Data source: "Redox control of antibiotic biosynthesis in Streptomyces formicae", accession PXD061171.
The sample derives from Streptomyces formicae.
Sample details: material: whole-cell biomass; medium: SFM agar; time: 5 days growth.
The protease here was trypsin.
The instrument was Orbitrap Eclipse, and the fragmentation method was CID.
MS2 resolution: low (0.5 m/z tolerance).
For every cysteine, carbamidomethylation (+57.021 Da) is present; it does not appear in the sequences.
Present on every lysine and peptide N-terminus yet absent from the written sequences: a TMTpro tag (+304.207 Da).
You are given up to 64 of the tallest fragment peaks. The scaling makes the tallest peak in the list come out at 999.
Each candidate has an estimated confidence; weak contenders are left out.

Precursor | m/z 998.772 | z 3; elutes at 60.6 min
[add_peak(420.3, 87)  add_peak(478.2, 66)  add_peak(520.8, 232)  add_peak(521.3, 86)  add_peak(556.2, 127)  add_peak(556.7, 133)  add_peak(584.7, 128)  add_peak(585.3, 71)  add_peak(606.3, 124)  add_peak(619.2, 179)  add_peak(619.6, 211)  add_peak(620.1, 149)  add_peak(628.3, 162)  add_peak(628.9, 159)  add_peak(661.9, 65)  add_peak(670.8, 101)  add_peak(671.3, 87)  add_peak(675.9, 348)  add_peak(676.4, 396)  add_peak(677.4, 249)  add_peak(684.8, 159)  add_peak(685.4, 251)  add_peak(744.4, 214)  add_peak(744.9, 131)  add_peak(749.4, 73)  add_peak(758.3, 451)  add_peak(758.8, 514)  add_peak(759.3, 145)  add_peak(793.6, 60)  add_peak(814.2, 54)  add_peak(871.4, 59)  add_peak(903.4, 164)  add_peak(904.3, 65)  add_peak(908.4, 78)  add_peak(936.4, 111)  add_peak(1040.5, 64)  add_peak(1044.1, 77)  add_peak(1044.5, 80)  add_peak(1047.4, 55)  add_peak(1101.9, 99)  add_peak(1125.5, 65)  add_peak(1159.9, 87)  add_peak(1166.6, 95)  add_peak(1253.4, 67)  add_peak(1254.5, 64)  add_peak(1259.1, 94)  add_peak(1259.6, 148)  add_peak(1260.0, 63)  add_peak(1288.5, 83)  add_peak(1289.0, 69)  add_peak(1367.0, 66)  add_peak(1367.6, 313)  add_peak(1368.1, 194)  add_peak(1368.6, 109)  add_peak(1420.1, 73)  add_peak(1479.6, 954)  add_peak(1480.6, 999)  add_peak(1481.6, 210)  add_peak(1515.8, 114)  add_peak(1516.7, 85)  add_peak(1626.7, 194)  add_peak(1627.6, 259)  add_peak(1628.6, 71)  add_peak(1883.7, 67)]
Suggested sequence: DGEAPEHAGSLFPEETDDEADTDSR [very high, 99%]
Modifications: only the fixed ones | Elemental formula: C117[13C]7H185N31[15N]2O53 | Matched intensity: 56% | Protein match: Uncharacterized protein (KY5_3904c, A0A291QBB4) | Location: 448-472 | Measured neutral mass: 2993.294 Da
Peak labels:
420.3	b1+
478.2	y4+
520.8	b7++
556.7	b8++
584.7	b9++
606.3	b3+
628.3	b10++
675.9	b11-H2O++
684.8	b11++
749.4	b12-H2O++
758.8	b12++
793.6	y7+
814.2	y14++
871.4	b14++
903.4	b6+
904.3	b6+ M+1
908.4	y8+
936.4	b15++
1040.5	b7+
1044.1	b17++
1101.9	b18++ or y20-H2O++
1159.9	y21++
1253.4	y11+
1254.5	y11+ M+1
1259.1	b21++
1288.5	y24++
1367.6	b23++
1479.6	y13+
1480.6	y13+ M+1
1515.8	b12+
1516.7	b12+ M+1
1626.7	y14+
1883.7	y17+